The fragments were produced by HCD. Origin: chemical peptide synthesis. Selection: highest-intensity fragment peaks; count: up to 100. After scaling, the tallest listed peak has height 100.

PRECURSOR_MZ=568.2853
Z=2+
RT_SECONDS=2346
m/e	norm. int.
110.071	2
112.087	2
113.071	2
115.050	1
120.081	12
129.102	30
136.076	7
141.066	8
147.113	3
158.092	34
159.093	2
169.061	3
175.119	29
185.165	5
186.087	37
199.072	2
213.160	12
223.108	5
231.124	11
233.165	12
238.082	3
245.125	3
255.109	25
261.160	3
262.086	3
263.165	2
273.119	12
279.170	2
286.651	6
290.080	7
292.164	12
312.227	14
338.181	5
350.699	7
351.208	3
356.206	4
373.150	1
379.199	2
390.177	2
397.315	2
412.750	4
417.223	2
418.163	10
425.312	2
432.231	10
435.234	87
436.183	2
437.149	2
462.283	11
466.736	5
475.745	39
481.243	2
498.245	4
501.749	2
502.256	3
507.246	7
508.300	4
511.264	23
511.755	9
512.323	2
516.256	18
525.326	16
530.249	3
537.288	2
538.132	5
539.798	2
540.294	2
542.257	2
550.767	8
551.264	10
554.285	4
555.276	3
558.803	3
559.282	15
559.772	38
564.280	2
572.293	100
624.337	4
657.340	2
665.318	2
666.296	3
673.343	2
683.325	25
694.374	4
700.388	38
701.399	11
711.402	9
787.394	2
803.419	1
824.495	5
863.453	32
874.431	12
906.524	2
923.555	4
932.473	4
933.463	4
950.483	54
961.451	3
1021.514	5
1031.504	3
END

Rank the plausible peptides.
NASYKHPYR [0.99]

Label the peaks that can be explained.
[(572.29, "y4"), (435.23, "y3"), (950.48, "y7"), (475.75, "y7^2+"), (559.77, "parent-NH3^2+"), (700.39, "y5"), (186.09, "b2"), (158.09, "a2"), (863.45, "y6"), (175.12, "y1"), (683.33, "b6-H2O"), (255.11, "b3-H2O"), (511.26, "y8^2+"), (516.26, "internal SYKH"), (559.28, "parent-H2O^2+"), (292.16, "internal YK"), (273.12, "b3"), (432.23, "y6^2+"), (136.08, "imm. Y"), (350.70, "y5^2+"), (286.65, "y4^2+"), (466.74, "y7-H2O^2+"), (1021.51, "y8"), (338.18, "y2"), (933.46, "y7-NH3"), (932.47, "y7-H2O"), (554.29, "y4-H2O"), (961.45, "b8"), (502.26, "y8-H2O^2+"), (245.13, "a3"), (169.06, "b2-NH3"), (417.22, "y3-H2O"), (379.20, "internal SYK"), (564.28, "b5"), (112.09, "imm. R-NH3"), (436.18, "b4"), (110.07, "imm. H")]

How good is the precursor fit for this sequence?
With a calculated m/z of 568.2858, the error comes to -0.9 ppm.